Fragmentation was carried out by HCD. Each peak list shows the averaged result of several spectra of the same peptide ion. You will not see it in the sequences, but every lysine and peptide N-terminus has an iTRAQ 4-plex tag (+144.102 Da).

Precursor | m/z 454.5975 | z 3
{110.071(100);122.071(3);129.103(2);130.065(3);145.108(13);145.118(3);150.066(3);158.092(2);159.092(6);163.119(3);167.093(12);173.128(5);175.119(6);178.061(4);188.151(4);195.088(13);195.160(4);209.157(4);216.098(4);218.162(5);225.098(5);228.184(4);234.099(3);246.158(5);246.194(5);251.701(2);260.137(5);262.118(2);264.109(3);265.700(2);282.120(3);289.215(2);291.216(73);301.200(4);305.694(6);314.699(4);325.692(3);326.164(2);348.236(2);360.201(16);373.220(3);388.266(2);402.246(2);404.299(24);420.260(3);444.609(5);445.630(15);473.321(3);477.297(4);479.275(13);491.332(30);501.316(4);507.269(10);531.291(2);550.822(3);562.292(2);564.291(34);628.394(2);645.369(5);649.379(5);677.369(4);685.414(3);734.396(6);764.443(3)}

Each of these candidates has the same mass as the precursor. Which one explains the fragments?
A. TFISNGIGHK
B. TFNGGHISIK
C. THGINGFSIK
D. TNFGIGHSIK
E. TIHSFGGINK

Best fit: D
Matched fragment ions of the b and y series: 2 for A, 6 for B, 4 for C, 12 for D and 3 for E.

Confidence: 99%
Fragment assignments: 291.216 -> y1 | 404.299 -> y2 | 491.332 -> y3 | 628.394 -> y4 | 314.699 -> y4(2+) | 685.414 -> y5 | 246.158 -> b1 | 360.201 -> b2 | 507.269 -> b3 | 564.291 -> b4 | 677.369 -> b5 | 734.396 -> b6 | 473.321 -> y3-18 | 305.694 -> y4-18(2+) | 218.162 -> a1 | 479.275 -> a3 | 649.379 -> a5 | 167.093 -> int(GH-28) | 195.088 -> int(GH) | 225.098 -> int(HS) | 262.118 -> int(NF) | 264.109 -> int(GHS-18) | 282.120 -> int(GHS) | 110.071 -> H immonium | 145.108 -> cleaved tag